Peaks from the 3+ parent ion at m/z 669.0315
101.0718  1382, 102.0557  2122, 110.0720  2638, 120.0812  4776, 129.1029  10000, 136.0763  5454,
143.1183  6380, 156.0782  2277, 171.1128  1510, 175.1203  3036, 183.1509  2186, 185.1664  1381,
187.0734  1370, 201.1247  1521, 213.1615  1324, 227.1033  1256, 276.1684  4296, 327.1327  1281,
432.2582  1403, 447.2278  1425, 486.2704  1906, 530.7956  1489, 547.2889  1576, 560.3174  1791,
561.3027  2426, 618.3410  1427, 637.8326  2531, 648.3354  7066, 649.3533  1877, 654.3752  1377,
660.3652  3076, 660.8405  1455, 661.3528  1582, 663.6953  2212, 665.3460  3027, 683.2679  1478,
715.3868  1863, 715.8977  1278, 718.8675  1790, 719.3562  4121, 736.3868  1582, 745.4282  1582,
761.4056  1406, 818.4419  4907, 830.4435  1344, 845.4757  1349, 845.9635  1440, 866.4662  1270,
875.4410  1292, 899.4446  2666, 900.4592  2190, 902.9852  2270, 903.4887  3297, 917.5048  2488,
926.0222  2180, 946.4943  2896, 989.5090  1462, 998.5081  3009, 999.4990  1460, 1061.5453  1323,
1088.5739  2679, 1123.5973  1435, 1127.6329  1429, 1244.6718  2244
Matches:
1. LSDFLAREGVVGISGIDTR, high, 99%
Modifications: none | Molecular formula: C87H145N25O29 | Calculated mass: 2004.0640 Da | Precursor mass error: +4.3 ppm | Cleavages seen: 12 of 18 | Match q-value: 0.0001 | Observed mass: 2004.073 Da | Residues the ladder does not order: F4-L5, A6-G9, G15-D17
Ions assigned:
imm. E: 102.0557
imm. F: 120.0812
y_1: 175.1203
b_2: 201.1247
y_2: 276.1684
internal DFLA: 447.2278
y_4-H2O: 486.2704
y_5: 561.3027
y_6: 648.3354
y_14^2+: 715.3868
y_8: 818.4419
y_16^2+: 845.4757
y_17^2+: 902.9852
y_17^2+ 13C: 903.4887
y_9: 917.5048
y_18^2+: 946.4943
b_9: 989.5090
b_10: 1088.5739
b_12: 1244.6718

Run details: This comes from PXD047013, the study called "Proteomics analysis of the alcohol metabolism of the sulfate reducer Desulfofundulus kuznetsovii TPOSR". Sample species: Desulfofundulus sp. TPOSR. Proteolytic enzyme: trypsin. Acquisition: HCD on Orbitrap Exploris 480.